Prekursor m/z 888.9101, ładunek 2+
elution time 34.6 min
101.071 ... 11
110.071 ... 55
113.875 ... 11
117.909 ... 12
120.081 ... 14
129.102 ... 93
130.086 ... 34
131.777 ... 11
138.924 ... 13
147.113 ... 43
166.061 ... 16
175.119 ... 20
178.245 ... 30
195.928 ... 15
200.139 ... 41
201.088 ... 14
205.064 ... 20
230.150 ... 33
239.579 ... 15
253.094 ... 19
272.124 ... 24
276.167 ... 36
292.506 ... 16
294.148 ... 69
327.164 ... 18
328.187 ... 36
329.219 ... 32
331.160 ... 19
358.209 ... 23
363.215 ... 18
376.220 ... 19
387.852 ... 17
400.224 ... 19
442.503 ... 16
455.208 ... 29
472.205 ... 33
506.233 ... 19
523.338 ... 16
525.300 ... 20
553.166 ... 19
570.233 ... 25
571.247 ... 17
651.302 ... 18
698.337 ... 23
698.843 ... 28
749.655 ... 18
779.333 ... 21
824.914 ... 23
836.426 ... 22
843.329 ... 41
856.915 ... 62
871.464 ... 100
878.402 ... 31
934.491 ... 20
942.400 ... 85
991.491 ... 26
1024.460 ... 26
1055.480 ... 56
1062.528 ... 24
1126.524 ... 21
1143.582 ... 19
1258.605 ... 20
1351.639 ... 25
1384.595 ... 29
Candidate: M[Oxidation]GLHDSADVIAEEVM[Oxidation]K 0.99
Mods: oxidation on M1 and oxidation on M15 | Chemical formula: C73H121N19O28S2 | Mass error: -0.8 ppm | Bond coverage: 10 of 15 | Protein: UDP-N-acetylglucosamine--N-acetylmuramyl-(pentapeptide) pyrophosphoryl-undecaprenol N-acetylglucosamine transferase (murG, A0A2D3L7Q5) | Order not shown by the fragments: M1-G2, L3-H4, S6-D8
Annotated peaks:
110.071 → immonium H
129.102 → y1-H2O
130.086 → y1-NH3
147.113 → y1
205.064 → b2
230.150 → y2-CH4SO
294.148 → y2
328.187 → int. DVI
329.219 → y3-CH4SO
455.208 → b4
506.233 → b5-CH4SO
570.233 → b5
651.302 → y5
779.333 → b8-CH4SO
843.329 → b8
856.915 → prec-CH4SO²⁺
878.402 → b9-CH4SO
934.491 → y8
942.400 → b9
991.491 → b10-CH4SO
1055.480 → b10
1062.528 → b11-CH4SO
1126.524 → b11
1143.582 → y11-CH4SO
1384.595 → b13

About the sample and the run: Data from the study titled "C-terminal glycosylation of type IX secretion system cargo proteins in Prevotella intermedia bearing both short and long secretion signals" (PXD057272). The biological material was derived from Prevotella intermedia ATCC 25611 = DSM 20706. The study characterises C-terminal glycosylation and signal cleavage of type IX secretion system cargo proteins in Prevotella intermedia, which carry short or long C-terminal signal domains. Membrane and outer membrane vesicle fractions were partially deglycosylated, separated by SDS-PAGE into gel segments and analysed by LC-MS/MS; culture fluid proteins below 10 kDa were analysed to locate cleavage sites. Sample conditions: strain: ATCC 25611; medium: brain-heart infusion and tryptic soy broth with hemin, vitamin K and cysteine; time: 24 h growth. Cleavage enzyme: trypsin. The instrument in this experiment was Orbitrap Fusion Lumos.